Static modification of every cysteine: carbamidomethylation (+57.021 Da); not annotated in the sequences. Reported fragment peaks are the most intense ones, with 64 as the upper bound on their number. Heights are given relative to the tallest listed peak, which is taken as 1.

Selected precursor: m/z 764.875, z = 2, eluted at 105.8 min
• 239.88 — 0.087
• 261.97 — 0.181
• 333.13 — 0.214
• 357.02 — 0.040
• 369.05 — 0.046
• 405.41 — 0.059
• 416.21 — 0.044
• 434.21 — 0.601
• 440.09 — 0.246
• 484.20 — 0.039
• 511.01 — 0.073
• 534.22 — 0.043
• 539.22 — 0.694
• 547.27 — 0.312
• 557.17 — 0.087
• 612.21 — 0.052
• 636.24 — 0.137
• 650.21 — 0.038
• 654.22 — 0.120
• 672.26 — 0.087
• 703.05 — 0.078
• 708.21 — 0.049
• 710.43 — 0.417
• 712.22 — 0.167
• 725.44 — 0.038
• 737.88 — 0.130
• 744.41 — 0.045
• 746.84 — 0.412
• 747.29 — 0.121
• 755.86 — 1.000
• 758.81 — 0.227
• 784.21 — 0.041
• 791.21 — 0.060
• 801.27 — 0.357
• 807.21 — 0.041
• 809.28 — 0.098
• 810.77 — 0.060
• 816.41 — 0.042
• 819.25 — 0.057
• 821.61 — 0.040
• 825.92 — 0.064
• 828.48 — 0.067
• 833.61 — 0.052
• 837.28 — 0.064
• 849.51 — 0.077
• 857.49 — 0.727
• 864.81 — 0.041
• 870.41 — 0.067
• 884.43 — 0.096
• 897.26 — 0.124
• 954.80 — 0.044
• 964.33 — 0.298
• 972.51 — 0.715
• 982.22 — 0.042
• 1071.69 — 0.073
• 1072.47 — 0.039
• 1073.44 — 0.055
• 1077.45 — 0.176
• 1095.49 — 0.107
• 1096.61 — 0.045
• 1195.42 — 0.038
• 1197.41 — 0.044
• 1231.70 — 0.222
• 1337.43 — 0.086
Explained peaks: 261.97: y2, 333.13: y3, 369.05: b3-H2O, 416.21: y4-H2O, 434.21: y4, 440.09: b4-H2O, 539.22: b5-H2O, 547.27: y5, 557.17: b5, 636.24: y11^2, 654.22: b6-H2O, 672.26: b6, 710.43: y6, 755.86: prec-H2O^2, 801.27: b7-H2O, 819.25: b7, 857.49: y7, 964.33: b8-H2O, 972.51: y8, 1077.45: b9-H2O, 1095.49: b9, 1096.61: b9 iso1
Leading candidate: EQEAVDFYLTASR
Certainty: 99%
PTMs: none
Theoretical neutral mass: 1527.7205 Da
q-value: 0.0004
Protein: Rubrerythrin Rbr (dsmv_3768, S7U688)
Precursor neutral mass: 1527.735 Da
Order not shown by the fragments: E1-Q2, E3-V5, S12-R13

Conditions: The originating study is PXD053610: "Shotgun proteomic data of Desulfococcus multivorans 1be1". The sample material stems from Desulfococcus multivorans DSM 2059. Experimental condition: strain: 1be1 (DSM 2059); material: cells; extract: whole-cell lysate, tryptic digest (soluble proteins, shotgun). The peptides result from digestion with trypsin. Instrument = Bruker Daltonics amaZon series. Fragment tolerance: 0.5 m/z.